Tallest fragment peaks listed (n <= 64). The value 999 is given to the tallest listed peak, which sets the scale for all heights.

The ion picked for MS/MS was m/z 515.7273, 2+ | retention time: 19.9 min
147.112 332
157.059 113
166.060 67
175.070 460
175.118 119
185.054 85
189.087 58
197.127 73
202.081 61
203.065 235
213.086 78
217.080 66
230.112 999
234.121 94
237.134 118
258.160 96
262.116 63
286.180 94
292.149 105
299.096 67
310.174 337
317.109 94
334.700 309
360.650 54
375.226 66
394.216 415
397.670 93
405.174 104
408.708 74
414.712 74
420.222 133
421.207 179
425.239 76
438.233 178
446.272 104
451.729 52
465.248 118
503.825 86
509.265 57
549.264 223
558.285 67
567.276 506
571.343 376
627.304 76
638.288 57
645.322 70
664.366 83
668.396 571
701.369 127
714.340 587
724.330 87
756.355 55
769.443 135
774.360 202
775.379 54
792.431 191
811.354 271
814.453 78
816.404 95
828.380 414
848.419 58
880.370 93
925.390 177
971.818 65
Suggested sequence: DSNFEQYK (0.99)
Modified residues: none
Calculated mass: 1029.4403 Da
Intensity explained: 39%
Bonds covered: 6 of 7
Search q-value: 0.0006
Fragment assignments: {"y(1)": 147.11, "a(2)": 175.07, "b(2)-H2O": 185.05, "b(2)": 203.07, "b(3)-H2O": 299.10, "y(2)": 310.17, "b(3)": 317.11, "int FEQ": 405.17, "y(3)-H2O": 420.22, "y(3)-NH3": 421.21, "y(3)": 438.23, "y(4)-H2O": 549.26, "y(4)": 567.28, "y(5)": 714.34, "y(6)-NH3": 811.35, "y(6)": 828.38}

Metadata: The sample analysed here came from Arabidopsis thaliana. Sample details: strain: PSB-D cell culture; material: cell suspension culture cells. enzyme=trypsin. MS instrument: Q Exactive.